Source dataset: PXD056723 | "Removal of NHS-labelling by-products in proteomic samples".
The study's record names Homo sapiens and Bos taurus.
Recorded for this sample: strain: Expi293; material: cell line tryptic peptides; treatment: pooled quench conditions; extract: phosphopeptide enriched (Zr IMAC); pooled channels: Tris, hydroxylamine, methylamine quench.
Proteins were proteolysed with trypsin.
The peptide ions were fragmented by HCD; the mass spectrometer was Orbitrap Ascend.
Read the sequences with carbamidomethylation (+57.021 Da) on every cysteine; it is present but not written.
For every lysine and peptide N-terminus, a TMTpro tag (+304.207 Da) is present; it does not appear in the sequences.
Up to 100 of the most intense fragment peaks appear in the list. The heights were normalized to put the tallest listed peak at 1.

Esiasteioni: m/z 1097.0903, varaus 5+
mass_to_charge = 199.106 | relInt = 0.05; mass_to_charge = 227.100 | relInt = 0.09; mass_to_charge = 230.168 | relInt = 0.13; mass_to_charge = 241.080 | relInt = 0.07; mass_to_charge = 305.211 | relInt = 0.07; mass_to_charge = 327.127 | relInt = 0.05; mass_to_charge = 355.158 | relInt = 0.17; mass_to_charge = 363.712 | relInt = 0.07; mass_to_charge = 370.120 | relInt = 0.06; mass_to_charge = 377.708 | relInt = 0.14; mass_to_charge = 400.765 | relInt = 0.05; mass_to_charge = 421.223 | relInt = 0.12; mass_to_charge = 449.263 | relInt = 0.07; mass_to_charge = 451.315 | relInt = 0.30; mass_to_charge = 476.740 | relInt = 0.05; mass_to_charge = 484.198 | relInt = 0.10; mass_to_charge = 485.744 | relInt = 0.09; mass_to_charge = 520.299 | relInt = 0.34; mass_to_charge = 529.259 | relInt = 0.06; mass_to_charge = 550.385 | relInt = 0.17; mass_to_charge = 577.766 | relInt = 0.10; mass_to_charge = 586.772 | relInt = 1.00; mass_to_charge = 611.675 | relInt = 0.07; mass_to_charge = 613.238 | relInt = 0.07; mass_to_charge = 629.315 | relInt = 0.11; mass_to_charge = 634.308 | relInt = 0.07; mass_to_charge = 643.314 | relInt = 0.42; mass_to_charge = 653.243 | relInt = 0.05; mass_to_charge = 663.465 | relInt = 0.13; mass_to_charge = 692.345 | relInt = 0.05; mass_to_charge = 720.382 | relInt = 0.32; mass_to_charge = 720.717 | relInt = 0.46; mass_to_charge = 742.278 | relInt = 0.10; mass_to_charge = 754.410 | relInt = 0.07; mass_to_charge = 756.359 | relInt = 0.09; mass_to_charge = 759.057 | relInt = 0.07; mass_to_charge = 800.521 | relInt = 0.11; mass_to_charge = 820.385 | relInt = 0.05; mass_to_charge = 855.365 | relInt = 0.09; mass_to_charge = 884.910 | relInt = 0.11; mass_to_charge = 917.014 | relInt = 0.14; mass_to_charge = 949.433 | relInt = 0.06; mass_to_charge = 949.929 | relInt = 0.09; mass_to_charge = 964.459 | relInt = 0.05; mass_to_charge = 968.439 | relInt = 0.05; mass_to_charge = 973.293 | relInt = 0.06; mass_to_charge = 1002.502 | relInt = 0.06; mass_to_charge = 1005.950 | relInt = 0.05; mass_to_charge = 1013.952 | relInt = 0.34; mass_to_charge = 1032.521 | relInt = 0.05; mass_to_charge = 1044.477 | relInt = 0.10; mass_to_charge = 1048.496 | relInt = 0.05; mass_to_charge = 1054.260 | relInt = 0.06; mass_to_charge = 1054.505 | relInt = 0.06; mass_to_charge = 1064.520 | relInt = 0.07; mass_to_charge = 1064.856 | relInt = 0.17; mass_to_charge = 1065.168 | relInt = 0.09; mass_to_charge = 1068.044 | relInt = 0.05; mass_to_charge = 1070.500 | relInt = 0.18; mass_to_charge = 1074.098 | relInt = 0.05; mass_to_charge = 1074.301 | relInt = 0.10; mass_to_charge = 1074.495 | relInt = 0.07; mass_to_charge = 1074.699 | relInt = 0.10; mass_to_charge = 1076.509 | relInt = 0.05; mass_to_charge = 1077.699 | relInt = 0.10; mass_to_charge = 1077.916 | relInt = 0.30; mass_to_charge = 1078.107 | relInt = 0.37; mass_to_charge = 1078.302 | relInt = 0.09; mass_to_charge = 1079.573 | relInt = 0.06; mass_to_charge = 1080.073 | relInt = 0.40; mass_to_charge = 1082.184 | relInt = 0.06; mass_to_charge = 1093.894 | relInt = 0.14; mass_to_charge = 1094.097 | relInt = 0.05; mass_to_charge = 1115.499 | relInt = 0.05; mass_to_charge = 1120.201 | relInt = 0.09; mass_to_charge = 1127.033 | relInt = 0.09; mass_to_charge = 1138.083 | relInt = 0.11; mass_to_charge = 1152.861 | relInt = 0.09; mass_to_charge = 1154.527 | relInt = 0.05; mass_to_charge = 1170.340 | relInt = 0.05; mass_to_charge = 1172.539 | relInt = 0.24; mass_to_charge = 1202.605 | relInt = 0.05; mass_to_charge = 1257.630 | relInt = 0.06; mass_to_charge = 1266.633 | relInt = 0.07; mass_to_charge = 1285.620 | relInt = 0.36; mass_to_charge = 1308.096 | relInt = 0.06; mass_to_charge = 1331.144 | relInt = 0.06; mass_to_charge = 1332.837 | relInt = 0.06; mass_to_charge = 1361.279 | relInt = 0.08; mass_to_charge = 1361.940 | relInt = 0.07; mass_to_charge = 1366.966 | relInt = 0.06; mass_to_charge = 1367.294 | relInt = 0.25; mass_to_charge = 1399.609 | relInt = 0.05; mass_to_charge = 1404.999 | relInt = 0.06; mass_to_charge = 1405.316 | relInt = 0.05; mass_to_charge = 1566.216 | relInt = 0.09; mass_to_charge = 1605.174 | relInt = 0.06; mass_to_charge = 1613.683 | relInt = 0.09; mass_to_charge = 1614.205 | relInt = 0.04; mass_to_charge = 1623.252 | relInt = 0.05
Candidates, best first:
  GSAPHSESDLPEQEEEILGS[+79.9663]DDDEQEDPNDYCKGGYHLVK (confidence 95%)
Elemental formula: C211[13C]21H354N53[15N]6O89PS | Monoisotopic mass: 5480.4973 Da | Taxon: Homo sapiens | Observed mass: 5480.415 Da
Peak annotations:
b9++ 586.77
y13+++ isotope 720.72
b10++ 643.31
y13++ 1080.07
b10 1285.62
b16++ 1013.95
b3 520.30
y13+++ 720.38
y1 451.32
b9 1172.54
b17++ 1070.50
y2 550.39
int. PEQ 355.16
y10++ 917.01
b5++ 377.71
y3 663.47
b6++ 421.22
y4 800.52
b14++ 884.91
int. PEQE 484.20
b9-H2O++ 577.77
int. PEQEEE 742.28
b12++ 756.36
b7++ 485.74
b15++ isotope 949.93
int. PE 227.10
b18++ 1127.03
y22-H3PO4++ 1566.22
b2 449.26
whole tag 305.21
b10-H2O++ 634.31
b5 754.41
y10+++ 611.68
int. PEQEE 613.24
b8++ 529.26
b15++ 949.43
y16-NH3++ 1257.63
b13++ 820.39
int. PHSESD 653.24
y4++ 400.77
b7-H2O++ 476.74
int. PE-CO 199.11
y30+++ 1399.61
int. DPN 327.13
b9-H2O 1154.53